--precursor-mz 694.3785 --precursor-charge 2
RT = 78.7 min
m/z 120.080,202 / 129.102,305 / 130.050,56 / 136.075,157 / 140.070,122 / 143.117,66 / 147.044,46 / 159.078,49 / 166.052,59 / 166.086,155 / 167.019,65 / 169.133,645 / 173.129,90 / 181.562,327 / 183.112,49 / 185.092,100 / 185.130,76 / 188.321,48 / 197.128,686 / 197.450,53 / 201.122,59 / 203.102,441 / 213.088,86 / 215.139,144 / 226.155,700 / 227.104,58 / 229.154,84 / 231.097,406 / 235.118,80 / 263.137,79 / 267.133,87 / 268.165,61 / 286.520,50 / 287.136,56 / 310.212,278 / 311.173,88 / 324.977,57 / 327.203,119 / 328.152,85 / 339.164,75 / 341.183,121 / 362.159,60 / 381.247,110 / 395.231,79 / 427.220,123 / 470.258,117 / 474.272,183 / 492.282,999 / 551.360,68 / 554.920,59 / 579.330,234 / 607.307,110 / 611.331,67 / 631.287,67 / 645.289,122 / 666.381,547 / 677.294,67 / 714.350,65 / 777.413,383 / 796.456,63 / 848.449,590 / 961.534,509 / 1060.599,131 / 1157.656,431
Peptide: TEPVIAGLDPKTF
Confidence: 99%
Next best: nothing close
Theoretical neutral mass: 1386.7395 Da
Precursor error: +2.1 ppm
Matched intensity: 68%
Backbone bonds with an ion: 10 of 12
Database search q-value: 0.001
Order not fixed by the main ion series: T1-E2, G7-L8
Peak assignments: 166.086 [y1] | 267.133 [y2] | 395.231 [y3] | 492.282 [y4] | 607.307 [y5] | 777.413 [y7] | 848.449 [y8] | 961.534 [y9] | 1060.599 [y10] | 1157.656 [y11] | 579.330 [y11++] | 231.097 [b2] | 328.152 [b3] | 427.220 [b4] | 474.272 [y4-H2O] | 213.088 [b2-H2O] | 203.102 [a2] | 169.133 [internal-PV-CO] | 185.130 [internal-IA] | 197.128 [internal-PV] | 226.155 [internal-PK] | 227.104 [internal-EP] | 310.212 [internal-PVI] | 327.203 [internal-PKT] | 341.183 [internal-DPK] | 381.247 [internal-PVIA] | 120.080 [immonium F]

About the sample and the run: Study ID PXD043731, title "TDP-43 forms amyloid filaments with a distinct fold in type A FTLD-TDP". Species sampled: Homo sapiens. The enzyme used for digestion was chymotrypsin. For these measurements the instrument was Orbitrap Eclipse and fragmentation was done by HCD.